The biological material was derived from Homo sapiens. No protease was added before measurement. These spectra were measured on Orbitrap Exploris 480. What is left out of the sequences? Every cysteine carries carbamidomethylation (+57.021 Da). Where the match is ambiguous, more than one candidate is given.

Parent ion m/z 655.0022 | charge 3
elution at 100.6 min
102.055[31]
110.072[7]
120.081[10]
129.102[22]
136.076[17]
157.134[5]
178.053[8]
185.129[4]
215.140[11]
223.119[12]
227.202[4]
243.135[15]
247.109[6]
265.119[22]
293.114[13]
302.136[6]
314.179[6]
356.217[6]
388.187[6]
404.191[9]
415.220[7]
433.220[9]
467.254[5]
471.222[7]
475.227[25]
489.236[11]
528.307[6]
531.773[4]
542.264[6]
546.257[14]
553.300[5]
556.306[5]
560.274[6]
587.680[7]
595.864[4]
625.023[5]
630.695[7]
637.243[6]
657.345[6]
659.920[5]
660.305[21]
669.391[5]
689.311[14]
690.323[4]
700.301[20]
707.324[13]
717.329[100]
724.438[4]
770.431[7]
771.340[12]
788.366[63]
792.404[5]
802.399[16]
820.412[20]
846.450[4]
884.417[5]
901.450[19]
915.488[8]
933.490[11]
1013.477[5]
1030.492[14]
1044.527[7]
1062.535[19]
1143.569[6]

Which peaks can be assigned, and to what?
y7+: 717.329
y8+: 788.366
a1+: 102.055
y4+: 475.227
a2+: 265.119
y6+: 660.305
b7+: 820.412
y7-NH3+: 700.301
b9+: 1062.535
y9+: 901.450
imm. Y: 136.076
b7-H2O+: 802.399
internal EI: 243.135
y10+: 1030.492
b6-H2O+: 689.311
y5+: 546.257
b2+: 293.114
b6+: 707.324
y8-NH3+: 771.340
b4-H2O+: 489.236
internal LT: 215.140
b8+: 933.490
y3+: 404.191
b8-H2O+: 915.488
b9-H2O+: 1044.527
internal LTAE: 415.220
internal TAE: 302.136
y11+: 1143.569
b3-H2O+: 388.187
internal EIL: 356.217
b5-H2O+: 560.274
y9-NH3+: 884.417
internal LA-CO: 157.134
y10-NH3+: 1013.477
internal LA: 185.129

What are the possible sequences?
EYLTAEILELAGNAARDN
Confidence: 99%